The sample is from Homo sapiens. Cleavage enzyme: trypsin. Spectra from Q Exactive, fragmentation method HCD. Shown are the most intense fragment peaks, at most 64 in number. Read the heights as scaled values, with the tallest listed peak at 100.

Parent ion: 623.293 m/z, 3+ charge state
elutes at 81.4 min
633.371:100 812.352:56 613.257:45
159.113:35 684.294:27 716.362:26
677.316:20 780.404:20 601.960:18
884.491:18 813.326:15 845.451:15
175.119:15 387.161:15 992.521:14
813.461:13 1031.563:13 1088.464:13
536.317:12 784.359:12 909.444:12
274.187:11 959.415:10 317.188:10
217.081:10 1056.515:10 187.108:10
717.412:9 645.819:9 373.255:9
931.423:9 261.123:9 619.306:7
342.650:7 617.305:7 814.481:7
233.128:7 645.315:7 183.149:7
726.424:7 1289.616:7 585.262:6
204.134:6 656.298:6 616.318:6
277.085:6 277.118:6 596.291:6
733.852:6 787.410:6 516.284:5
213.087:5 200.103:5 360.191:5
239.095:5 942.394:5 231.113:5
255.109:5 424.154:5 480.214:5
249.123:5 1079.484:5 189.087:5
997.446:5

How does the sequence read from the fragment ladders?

A precursor at m/z 623.293 with charge 3+ means a neutral mass of 1866.857 Da.

y-ion ladder, read starting at the C-terminus, from H2O plus a proton (19.018):
y1 175.119: +156.101 = R
y2 274.187: +99.068 = V
y3 373.255: +99.068 = V
y4 536.317: +163.062 = Y
y5 633.371: +97.054 = P
y6 780.404: +147.033 = M(+15.99)
y7 909.444: +129.040 = E
y8 1056.515: +147.071 = F
Difference between MH+ and the last y ion: 811.35 = an unread stretch

Here is the b series, read from the N-terminus and starting from a proton (1.007):
b? 387.161: +386.154 = an unread stretch
b? 613.257: +226.096 = a gap, perhaps E + P
b? 684.294: +71.037 = A
b? 812.352: +128.058 = Q
b? 959.415: +147.063 = F
b? 1088.464: +129.049 = E

These singly charged ions give only part of the sequence: [386.154 Da][226.096 Da]AQFEM(ox)PYVVR.

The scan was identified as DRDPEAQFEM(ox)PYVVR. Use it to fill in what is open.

Gap 386.154 -> DRD (386.155)
Gap 226.096 -> PE (226.095)
Peptide mass: 1866.857 Da (calculated).

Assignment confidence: 0.99
Explained peaks: 175.119: y1+, 200.103: AQ internal, 213.087: DP internal, 233.128: PY-CO internal, 249.123: FE-CO internal, 255.109: b2-NH3+, 261.123: PY internal, 274.187: y2+, 277.085: EM(ox) internal, 277.118: FE internal, 317.188: y5++, 342.650: b6++, 360.191: PYV internal, 373.255: y3+, 387.161: b3+, 424.154: FEM(ox) internal, 480.214: b8++, 536.317: y4+, 585.262: a5+, 601.960: precursor-CH4SO+++, 613.257: b5+, 619.306: y10-H2O++, 633.371: y5+, 656.298: a6+, 684.294: b6+, 780.404: y6+, 784.359: a7+, 812.352: b7+, 845.451: y7-CH4SO+, 909.444: y7+, 931.423: a8+, 942.394: b8-NH3+, 959.415: b8+, 992.521: y8-CH4SO+, 1056.515: y8+, 1088.464: b9+